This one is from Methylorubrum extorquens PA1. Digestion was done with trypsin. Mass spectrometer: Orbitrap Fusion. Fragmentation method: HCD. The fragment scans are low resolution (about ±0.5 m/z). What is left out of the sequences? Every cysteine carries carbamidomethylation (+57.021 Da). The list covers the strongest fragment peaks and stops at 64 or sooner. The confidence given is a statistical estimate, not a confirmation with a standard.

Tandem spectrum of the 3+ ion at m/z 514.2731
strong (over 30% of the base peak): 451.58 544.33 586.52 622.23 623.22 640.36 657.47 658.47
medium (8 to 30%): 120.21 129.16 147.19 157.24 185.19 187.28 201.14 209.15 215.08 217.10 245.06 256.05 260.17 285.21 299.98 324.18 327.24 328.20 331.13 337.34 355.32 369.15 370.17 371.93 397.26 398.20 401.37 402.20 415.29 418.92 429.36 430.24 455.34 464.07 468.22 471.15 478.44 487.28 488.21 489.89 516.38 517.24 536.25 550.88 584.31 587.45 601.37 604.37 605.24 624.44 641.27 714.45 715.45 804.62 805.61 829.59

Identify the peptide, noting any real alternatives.
QPDPDSPFAALAALK
Est. probability: 99%

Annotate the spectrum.
120.21 = immonium F, 147.19 = y1, 209.15 = b2-NH3, 260.17 = y2, 324.18 = b3-NH3, 331.13 = y3, 369.15 = b7²⁺, 402.20 = y4, 451.58 = y9²⁺, 478.44 = b9²⁺, 536.25 = b5-NH3, 586.52 = y6, 622.23 = b6-H2O, 640.36 = b6, 657.47 = y7, 804.62 = y8

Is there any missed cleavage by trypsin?
No missed cleavages.

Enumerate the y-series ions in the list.
y1, y2, y3, y4, y6, y7, y8 and y9.